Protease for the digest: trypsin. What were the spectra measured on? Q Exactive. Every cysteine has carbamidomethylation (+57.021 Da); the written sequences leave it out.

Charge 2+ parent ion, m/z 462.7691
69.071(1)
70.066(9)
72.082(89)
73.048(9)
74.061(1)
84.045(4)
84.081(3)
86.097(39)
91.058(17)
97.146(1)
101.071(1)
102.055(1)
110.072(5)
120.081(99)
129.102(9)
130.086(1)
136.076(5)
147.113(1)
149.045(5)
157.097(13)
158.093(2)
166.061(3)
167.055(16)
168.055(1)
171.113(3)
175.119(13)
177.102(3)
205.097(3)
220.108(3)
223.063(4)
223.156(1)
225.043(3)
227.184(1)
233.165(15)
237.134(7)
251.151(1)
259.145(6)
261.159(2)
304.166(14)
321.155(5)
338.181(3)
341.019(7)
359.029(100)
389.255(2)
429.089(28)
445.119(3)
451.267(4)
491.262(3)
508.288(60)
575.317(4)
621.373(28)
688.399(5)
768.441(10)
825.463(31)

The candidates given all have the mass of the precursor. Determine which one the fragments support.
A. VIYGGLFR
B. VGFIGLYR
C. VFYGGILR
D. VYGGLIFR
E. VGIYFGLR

B (VGFIGLYR).

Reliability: 99%
Peak identities:
175.119 y1
338.181 y2
451.267 y3
508.288 y4
621.373 y5
768.441 y6
825.463 y7
157.097 b2
304.166 b3
158.093 y1-NH3
321.155 y2-NH3
491.262 y4-NH3
129.102 a2
171.113 internal-IG
177.102 internal-GF-CO
205.097 internal-GF
233.165 internal-FI-CO
261.159 internal-FI
72.082 immonium V
86.097 immonium L/I
120.081 immonium F
136.076 immonium Y